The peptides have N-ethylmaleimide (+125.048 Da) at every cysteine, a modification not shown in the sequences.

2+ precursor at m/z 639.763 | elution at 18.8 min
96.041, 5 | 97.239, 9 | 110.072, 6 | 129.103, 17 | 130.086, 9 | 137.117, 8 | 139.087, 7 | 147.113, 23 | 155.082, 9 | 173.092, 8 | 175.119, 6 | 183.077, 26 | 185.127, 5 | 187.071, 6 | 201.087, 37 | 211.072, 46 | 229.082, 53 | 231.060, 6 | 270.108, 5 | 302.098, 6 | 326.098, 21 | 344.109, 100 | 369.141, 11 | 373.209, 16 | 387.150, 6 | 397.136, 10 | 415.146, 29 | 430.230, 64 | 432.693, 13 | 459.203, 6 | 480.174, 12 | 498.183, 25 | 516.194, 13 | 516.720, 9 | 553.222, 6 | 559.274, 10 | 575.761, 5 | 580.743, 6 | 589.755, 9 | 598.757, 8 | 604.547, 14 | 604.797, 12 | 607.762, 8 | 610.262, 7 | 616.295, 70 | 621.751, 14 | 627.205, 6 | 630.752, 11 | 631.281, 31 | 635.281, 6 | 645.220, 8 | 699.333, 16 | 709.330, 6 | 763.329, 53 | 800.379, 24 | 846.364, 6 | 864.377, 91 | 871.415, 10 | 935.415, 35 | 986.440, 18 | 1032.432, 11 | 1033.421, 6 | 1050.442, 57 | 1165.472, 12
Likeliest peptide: (ac)-ADDATM(ox)GEGPEK
Reliability: likely
Also possible: none close
Precursor neutral mass: 1277.511 Da
Peaks accounted for:
344.109 b3
864.377 y8
616.295 y6
430.230 y4
1050.442 y10
763.329 y7
229.082 b2
211.072 b2-H2O
201.087 a2
935.415 y9
415.146 b4
498.183 b5-H2O
800.379 y8-CH4SO
147.113 y1
326.098 b3-H2O
986.440 y10-CH4SO
129.103 y1-H2O
373.209 y3
699.333 y7-CH4SO
432.693 y8²⁺
516.194 b5
1165.472 y11
1032.432 y10-H2O
630.752 precursor-H2O²⁺
397.136 b4-H2O
871.415 y9-CH4SO
559.274 y5
130.086 y1-NH3
516.720 y10-H2O²⁺
155.082 int GP
173.092 int AT
645.220 b6-H2O
607.762 precursor-CH4SO²⁺
187.071 int DA
1033.421 y10-NH3
302.098 int DDA
846.364 y8-H2O
387.150 a4
459.203 y9-H2O²⁺
231.060 int DD

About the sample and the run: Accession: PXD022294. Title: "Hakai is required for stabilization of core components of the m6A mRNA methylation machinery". The analysed material came from Drosophila melanogaster. Sample details: strain: S2R+; material: cells; silac mix: Hakai knockdown (heavy) vs lacZ control knockdown (light), forward. Digested with trypsin. For these measurements the instrument was Q Exactive Plus and fragmentation was done by HCD.